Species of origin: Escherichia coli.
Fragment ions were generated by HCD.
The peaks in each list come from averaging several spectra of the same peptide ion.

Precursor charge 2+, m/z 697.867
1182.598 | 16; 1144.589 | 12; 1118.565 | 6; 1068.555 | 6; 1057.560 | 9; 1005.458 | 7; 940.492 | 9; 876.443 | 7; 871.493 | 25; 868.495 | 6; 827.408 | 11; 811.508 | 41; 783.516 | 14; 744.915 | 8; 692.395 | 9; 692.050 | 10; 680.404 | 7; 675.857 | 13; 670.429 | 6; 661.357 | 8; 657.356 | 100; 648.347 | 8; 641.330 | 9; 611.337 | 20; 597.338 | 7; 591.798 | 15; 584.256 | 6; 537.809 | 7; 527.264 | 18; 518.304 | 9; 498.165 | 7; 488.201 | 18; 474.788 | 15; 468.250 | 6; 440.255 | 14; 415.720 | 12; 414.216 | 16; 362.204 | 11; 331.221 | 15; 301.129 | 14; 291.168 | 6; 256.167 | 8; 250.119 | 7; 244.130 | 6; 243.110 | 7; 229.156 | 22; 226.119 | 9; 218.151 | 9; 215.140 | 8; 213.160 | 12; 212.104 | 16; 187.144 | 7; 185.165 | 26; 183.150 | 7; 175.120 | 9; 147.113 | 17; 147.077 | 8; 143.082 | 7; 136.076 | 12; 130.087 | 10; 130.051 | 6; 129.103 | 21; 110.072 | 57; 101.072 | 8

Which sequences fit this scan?
1) IHSGEPLGLEAGSK [0.99]

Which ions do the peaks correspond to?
{"110.072": "immonium H", "129.103": "y1-H2O", "130.087": "y1-NH3", "147.113": "y1", "291.168": "y3", "362.204": "y4", "641.330": "y13 2+", "661.357": "y7", "871.493": "y9", "1057.560": "y11", "1144.589": "y12"}

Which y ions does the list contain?
y1, y3, y4, y7, y9, y11, y12 and y13.

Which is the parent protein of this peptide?
Biosynthetic arginine decarboxylase (speA, P21170), residues 139 to 152.

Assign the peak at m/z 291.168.
Peak m/z 291.168 -> y3: the last 3 residues (GSK), charge 1+.